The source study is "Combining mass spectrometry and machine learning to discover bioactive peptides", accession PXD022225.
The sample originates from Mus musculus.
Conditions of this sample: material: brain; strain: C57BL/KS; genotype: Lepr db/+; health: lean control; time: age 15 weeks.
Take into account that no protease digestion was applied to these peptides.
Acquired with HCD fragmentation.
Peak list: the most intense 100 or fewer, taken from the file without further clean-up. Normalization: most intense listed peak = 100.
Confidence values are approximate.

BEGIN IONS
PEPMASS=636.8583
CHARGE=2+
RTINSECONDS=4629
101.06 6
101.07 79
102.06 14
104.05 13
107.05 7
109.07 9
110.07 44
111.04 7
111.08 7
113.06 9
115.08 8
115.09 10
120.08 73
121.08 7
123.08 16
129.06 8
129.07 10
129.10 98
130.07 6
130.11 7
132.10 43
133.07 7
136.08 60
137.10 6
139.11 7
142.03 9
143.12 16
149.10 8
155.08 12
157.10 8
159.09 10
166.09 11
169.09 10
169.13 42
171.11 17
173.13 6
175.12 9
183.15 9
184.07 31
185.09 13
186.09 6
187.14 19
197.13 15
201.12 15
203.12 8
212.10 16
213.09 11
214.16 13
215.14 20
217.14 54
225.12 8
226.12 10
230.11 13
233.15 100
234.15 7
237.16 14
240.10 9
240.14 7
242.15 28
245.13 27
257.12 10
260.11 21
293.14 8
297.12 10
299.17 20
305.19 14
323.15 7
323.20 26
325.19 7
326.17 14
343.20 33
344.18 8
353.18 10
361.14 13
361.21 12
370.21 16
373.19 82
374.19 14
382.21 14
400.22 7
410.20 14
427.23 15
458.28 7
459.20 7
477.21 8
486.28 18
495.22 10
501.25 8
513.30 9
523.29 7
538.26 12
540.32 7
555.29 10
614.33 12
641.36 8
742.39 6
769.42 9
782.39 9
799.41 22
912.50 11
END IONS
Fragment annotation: 132.10 [y(1) +L], 233.15 [y(2) +T], 361.21 [y(3) +Q], 245.13 [b(2) +LM], 373.19 [b(3) +Q], 486.28 [b(4) +I], 614.33 [b(5) +Q], 742.39 [b(6) +Q], 799.41 [b(7) +G], 912.50 [b(8) +L], 215.14 [y(2)-H2O], 343.20 [y(3)-H2O], 344.18 [y(3)-NH3], 513.30 [y(5)-H2O], 641.36 [y(6)-H2O], 769.42 [y(7)-H2O], 782.39 [b(7)-NH3], 217.14 [a(2)], 458.28 [a(4)], 299.17 [QGL internal], 370.21 [QIQ internal], 400.22 [GLQT internal], 427.23 [IQQG internal], 501.25 [MQIQ internal], 101.07 [immonium Q], 104.05 [immonium M], 234.15 [y(2) isotope], 374.19 [b(3) isotope]
Interpretation: LMQIQQGLQTL [very strong]
Theoretical neutral mass: 1271.6908 Da; Error: +8.9 ppm; Share of listed intensity explained: 39%; Backbone bonds with an ion: 9 of 10; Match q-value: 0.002; Protein: Ubiquilin-2 (Ubqln2, Q9QZM0); Protein's organism: Mus musculus